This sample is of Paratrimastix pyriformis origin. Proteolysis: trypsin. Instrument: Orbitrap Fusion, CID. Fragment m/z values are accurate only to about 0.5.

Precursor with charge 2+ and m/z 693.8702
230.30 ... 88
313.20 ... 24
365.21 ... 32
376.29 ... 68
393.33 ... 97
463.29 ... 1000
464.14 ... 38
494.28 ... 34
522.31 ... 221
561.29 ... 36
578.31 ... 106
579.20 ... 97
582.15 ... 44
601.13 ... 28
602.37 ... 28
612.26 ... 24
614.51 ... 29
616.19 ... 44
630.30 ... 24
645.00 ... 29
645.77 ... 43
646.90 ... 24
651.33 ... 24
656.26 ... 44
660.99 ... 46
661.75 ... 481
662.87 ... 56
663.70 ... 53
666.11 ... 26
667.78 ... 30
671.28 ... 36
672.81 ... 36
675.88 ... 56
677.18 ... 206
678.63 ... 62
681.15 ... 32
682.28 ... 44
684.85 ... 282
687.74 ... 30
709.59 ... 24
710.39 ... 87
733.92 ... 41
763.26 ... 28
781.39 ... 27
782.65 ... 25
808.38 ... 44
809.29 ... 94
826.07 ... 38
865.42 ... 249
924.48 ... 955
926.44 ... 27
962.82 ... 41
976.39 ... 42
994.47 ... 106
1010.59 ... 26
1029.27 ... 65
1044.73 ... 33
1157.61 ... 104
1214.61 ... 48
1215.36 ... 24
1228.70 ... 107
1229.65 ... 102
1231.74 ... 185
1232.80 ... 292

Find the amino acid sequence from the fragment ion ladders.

A neutral mass of 1385.726 Da follows from the precursor at m/z 693.8702 with charge 2+.

From a start of water plus a proton (19.018), the y ions read from the C-terminal end:
y1 376.29: +357.27 = K(+229.16)
y2 463.29: +87.00 = S
y3 578.31: +115.02 = D
y4 677.18: +98.87 = V
y5 808.38: +131.20 = M
y6 865.42: +57.04 = G
y7 994.47: +129.05 = E
Interval from the last y ion to the full peptide (MH+): 392.26 = Y with the terminal +229.16

The b series is read from the N-terminus and starts from a proton (1.007):
b1 393.33: +392.32 = Y with the terminal +229.16
b2 522.31: +128.98 = E
b4 710.39: +188.08 = a gap that could be G + M, or S + T
b5 809.29: +98.90 = V
b6 924.48: +115.19 = D
MH+ minus water minus the last b ion: 444.24 = a gap that could be K(+229.16) + S

Answer: the peptide is [+229.1629]-YEGMVDSK[+229.1629], with calculated mass 1385.727 Da.

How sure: very strong
Peak assignments: y2 (463.29), b6 (924.48), parent-18^2 (684.85), y6 (865.42), b2 (522.31), y4 (677.18), y3 (578.31), y7 (994.47), b1 (393.33), b5 (809.29), b4 (710.39), y1 (376.29), y5 (808.38), a4 (682.28), y7-18 (976.39), y2 M+1 (464.14), a2 (494.28), a1 (365.21), a5 (781.39)